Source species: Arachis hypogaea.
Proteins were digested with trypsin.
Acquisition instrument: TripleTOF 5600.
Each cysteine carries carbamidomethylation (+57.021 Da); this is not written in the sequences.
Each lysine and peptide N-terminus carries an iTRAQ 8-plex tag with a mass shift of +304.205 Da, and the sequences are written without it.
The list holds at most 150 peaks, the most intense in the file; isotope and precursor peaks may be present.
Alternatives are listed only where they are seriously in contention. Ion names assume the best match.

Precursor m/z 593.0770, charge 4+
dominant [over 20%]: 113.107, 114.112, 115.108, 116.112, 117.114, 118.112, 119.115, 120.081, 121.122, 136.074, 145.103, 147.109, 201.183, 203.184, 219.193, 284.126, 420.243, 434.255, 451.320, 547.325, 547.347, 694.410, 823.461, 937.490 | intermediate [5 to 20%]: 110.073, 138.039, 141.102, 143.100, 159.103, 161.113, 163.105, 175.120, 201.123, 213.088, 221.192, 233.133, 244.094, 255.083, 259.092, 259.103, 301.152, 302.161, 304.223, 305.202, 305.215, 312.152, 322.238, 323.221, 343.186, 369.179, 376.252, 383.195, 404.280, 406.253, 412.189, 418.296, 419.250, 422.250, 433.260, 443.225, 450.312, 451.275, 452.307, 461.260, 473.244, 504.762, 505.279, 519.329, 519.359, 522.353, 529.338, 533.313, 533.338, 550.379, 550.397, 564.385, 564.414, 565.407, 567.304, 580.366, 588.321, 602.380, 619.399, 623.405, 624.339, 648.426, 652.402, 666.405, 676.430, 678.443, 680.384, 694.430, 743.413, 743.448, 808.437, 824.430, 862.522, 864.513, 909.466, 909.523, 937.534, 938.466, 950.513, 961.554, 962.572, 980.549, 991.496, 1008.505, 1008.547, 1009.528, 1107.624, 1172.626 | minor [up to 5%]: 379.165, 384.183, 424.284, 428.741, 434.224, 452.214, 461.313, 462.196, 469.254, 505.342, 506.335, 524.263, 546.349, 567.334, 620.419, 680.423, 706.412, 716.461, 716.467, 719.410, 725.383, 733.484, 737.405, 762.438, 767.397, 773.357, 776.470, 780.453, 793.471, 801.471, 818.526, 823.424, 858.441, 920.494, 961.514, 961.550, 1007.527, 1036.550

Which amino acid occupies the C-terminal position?
K = lysine.

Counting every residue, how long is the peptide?
Number of residues: 16.

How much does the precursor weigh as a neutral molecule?
2368.279 Da, the result of (m/z minus 1.00728) times 4.

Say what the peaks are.
y1 +K	451.320
y2 +V	550.379
y3 +Q	678.443
y4 +D	793.471
y5 +A	864.513
y6 +P	961.554
y8(2+) +TA	567.334
b1 +E	434.255
b2 +L	547.347
b3 +F	694.410
b4 +E	823.461
b5 +N	937.490
b6 +A	1008.547
b2-18	529.338
b6-17	991.496
a1	406.253
a3	666.405
int PAD	284.126
tag ion	305.215
reporter ion	113.107
reporter ion	114.112
reporter ion	115.108
reporter ion	116.112
reporter ion	117.114
reporter ion	118.112
reporter ion	119.115
reporter ion	121.122

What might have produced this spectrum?
ELFENAVETAPADQVK
Match confidence: high, 99%
Next best: none found

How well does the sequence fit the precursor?
Compared with the calculated m/z (593.0757), the error amounts to +2.2 ppm.

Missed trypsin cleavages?
None.

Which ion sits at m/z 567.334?
mz=567.334; ion=y8(2+); description=the last 8 residues (TAPADQVK), charge 2+